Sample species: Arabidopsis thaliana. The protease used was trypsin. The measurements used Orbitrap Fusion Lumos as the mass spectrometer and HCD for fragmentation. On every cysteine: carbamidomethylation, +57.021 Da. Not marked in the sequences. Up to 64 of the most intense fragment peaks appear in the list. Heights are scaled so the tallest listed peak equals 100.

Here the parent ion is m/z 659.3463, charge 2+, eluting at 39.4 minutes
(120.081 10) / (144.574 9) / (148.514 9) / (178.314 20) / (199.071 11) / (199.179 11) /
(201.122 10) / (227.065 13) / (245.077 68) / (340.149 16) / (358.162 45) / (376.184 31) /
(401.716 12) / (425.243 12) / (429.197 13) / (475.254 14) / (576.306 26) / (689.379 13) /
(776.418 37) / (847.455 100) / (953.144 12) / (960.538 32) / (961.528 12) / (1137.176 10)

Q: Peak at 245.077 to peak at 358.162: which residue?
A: Difference 113.085, in line with leucine or isoleucine (L/I) (residue mass 113.084).

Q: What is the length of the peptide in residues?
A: 12 residues in total.

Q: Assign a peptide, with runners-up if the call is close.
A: EDLIASLTVNDK
Estimated probability: 0.99

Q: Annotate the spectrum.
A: 227.065 (b2-H2O), 245.077 (b2), 340.149 (b3-H2O), 358.162 (b3), 376.184 (y3), 475.254 (y4), 576.306 (y5), 689.379 (y6), 776.418 (y7), 847.455 (y8), 960.538 (y9)

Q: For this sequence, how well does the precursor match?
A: The calculated m/z equals 659.3485; accordingly, the error equals -3.3 ppm.

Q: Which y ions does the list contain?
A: y3, y4, y5, y6, y7, y8 and y9.